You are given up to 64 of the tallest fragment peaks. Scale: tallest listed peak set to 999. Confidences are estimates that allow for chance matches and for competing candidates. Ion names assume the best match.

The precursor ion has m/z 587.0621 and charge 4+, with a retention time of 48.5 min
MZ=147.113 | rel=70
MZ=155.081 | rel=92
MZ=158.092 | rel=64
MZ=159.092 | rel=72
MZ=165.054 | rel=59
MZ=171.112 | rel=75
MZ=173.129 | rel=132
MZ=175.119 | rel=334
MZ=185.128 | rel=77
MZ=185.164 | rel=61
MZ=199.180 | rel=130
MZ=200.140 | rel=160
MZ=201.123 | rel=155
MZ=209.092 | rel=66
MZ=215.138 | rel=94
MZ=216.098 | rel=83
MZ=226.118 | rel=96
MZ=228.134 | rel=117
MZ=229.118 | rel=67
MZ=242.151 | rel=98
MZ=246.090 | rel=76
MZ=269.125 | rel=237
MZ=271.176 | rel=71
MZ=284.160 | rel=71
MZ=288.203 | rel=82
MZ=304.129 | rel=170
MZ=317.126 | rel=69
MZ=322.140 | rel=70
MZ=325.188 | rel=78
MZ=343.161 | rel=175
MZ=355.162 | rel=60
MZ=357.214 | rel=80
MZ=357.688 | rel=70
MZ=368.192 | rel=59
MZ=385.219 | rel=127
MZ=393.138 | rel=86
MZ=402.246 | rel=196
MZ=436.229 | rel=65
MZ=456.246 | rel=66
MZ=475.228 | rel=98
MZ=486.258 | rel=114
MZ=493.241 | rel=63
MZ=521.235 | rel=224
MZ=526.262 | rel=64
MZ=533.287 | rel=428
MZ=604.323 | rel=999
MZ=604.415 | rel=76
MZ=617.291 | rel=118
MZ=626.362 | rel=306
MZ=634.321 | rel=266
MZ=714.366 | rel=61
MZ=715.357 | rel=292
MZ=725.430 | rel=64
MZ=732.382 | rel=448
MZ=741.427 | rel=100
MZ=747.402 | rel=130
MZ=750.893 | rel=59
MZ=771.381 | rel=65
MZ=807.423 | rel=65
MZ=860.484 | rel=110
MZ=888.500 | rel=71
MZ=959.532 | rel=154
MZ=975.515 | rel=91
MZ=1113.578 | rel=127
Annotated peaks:
175.119  y1
288.203  y2
402.246  y3
533.287  y4
604.323  y5
732.382  y6
1113.578  y10
521.235  b4
634.321  b5
747.402  b6
860.484  b7
975.515  b8
750.893  b13(2+)
807.423  b14(2+)
158.092  y1-NH3
271.176  y2-NH3
385.219  y3-NH3
715.357  y6-NH3
617.291  b5-NH3
493.241  a4
155.081  internal PG
200.140  internal NL-CO
201.123  internal DL-CO
228.134  internal NL
229.118  internal DL
242.151  internal LQ
246.090  internal MN
269.125  internal PGN
317.126  internal AMN
343.161  internal NDL
357.214  internal LDK
393.138  internal YND
456.246  internal NDLL
486.258  internal LDKE
Candidate sequences:
1) KYNDLLLDKEPGNLQAMNLR (confidence 0.99)
Modified residues: none
Chemical formula: C102H169N29O32S
Monoisotopic mass: 2344.2209 Da
Matched intensity: 68%
Backbone bonds with an ion: 13 of 19
Protein match: Mitochondrial fission 1 protein (MMYC01_200989, A0A175WEE6)
Protein's organism: Madurella mycetomatis
Precursor neutral mass: 2344.219 Da
Residues the ladder does not order: K1-D4, K9-E10, P11-N13

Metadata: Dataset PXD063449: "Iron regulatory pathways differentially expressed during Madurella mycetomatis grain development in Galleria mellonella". Derived from Madurella mycetomatis. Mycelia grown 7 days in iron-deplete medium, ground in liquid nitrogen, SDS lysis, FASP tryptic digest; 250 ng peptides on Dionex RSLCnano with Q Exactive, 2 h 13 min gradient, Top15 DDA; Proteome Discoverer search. Experimental condition: strain: MM55; material: mycelia; treatment: iron limitation; time: 7 days; medium: iron-deplete yeast nitrogen base with glucose and glutamine, pH 6.5; extract: SDS lysate, FASP tryptic digest. Proteins were subjected to digestion with trypsin. The instrument in this experiment was Q Exactive; ions were fragmented by HCD.